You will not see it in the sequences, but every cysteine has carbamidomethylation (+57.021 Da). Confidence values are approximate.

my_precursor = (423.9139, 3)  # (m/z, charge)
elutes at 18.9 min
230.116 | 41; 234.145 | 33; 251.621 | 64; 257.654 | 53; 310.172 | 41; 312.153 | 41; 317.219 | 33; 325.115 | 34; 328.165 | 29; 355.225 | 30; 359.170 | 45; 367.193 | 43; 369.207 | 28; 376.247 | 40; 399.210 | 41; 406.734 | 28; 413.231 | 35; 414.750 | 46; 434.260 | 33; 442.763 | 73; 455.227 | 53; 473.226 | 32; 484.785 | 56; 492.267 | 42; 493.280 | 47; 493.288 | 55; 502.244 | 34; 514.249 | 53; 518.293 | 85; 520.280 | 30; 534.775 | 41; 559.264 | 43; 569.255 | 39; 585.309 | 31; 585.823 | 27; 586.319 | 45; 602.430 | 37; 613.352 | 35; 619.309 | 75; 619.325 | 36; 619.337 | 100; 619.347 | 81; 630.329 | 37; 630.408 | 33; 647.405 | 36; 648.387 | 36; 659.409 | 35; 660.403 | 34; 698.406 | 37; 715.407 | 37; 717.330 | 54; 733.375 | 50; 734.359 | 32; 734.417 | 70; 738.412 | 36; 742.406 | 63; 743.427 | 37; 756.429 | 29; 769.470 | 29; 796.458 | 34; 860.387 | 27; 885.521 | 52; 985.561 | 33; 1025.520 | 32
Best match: VGQTPQKPSISK, fairly confident
PTMs: none
Elemental formula: C55H96N16O18
Calculated monoisotopic mass: 1268.7089 Da
Precursor mass error: +8.7 ppm
Intensity explained: 11%
From protein: Zinc-ribbon domain-containing protein (NEF87_002746, A0ABY6HSR3)
Location: 30-41
Residues the ladder does not order: G2-Q3, P5-Q6, K7-P8, S9-I10, S11-K12
Assigned peaks:
230.116 | 41 none; 234.145 | 33 y2; 251.621 | 64 none; 257.654 | 53 none; 310.172 | 41 none; 312.153 | 41 none; 317.219 | 33 none; 325.115 | 34 none; 328.165 | 29 none; 355.225 | 30 none; 359.170 | 45 none; 367.193 | 43 none; 369.207 | 28 none; 376.247 | 40 none; 399.210 | 41 none; 406.734 | 28 none; 413.231 | 35 none; 414.750 | 46 none; 434.260 | 33 y4; 442.763 | 73 y8++; 455.227 | 53 none; 473.226 | 32 none; 484.785 | 56 none; 492.267 | 42 none; 493.280 | 47 none; 493.288 | 55 y9++; 502.244 | 34 none; 514.249 | 53 none; 518.293 | 85 none; 520.280 | 30 none; 534.775 | 41 none; 559.264 | 43 none; 569.255 | 39 none; 585.309 | 31 none; 585.823 | 27 y11++; 586.319 | 45 none; 602.430 | 37 none; 613.352 | 35 none; 619.309 | 75 none; 619.325 | 36 none; 619.337 | 100 none; 619.347 | 81 none; 630.329 | 37 none; 630.408 | 33 none; 647.405 | 36 none; 648.387 | 36 none; 659.409 | 35 y6; 660.403 | 34 none; 698.406 | 37 none; 715.407 | 37 none; 717.330 | 54 none; 733.375 | 50 none; 734.359 | 32 none; 734.417 | 70 none; 738.412 | 36 none; 742.406 | 63 none; 743.427 | 37 none; 756.429 | 29 none; 769.470 | 29 none; 796.458 | 34 none; 860.387 | 27 none; 885.521 | 52 none; 985.561 | 33 y9; 1025.520 | 32 none

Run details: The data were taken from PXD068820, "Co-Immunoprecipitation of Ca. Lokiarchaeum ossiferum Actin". Origin (species): Candidatus Lokiarchaeum ossiferum. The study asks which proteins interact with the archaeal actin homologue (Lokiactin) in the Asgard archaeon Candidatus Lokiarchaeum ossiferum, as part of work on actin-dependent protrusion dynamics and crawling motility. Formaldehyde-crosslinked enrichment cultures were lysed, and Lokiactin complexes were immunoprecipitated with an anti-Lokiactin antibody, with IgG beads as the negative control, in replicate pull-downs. Sample details: material: formaldehyde-crosslinked cell lysate; treatment: anti-Lokiactin antibody pull-down; extract: immunoprecipitation, on-bead digest. Digestion protease: trypsin. Acquisition was done on timsTOF HT.